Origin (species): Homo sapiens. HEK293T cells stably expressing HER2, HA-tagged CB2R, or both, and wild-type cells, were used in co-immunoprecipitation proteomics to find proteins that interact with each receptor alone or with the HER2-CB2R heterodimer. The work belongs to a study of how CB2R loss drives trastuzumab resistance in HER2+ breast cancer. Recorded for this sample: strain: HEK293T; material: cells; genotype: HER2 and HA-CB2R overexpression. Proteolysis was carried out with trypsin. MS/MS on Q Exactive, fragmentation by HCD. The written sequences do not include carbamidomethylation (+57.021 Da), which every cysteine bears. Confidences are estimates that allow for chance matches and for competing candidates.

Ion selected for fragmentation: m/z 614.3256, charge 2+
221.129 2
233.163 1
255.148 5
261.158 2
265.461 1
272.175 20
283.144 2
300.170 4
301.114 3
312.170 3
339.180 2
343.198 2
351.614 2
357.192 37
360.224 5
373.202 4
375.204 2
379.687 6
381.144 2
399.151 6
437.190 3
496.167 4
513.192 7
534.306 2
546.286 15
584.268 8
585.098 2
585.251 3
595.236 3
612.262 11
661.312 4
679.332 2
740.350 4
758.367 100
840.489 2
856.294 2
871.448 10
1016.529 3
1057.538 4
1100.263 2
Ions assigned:
mz,ion
758.367,y_7+
357.192,b_3+
272.175,int. IW-CO
546.286,y_5+
612.262,int. PDGENV
871.448,y_8+
513.192,int. PDGEN
379.687,y_7++
399.151,int. PDGE
360.224,y_3+
740.350,y_7-H2O+
661.312,y_6+
300.170,int. IW
1057.538,y_9+
301.114,int. GEN
339.180,b_3-H2O+
343.198,y_3-NH3+
Interpretation: GIWIPDGENVK [very strong]
Monoisotopic mass: 1226.6295 Da; Error: +5.8 ppm; Matched intensity: 80%; Bonds covered: 6 of 10; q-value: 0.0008; Precursor neutral mass: 1226.637 Da; Residues whose order the peaks leave open: G1-I2, G7-E8, N9-K11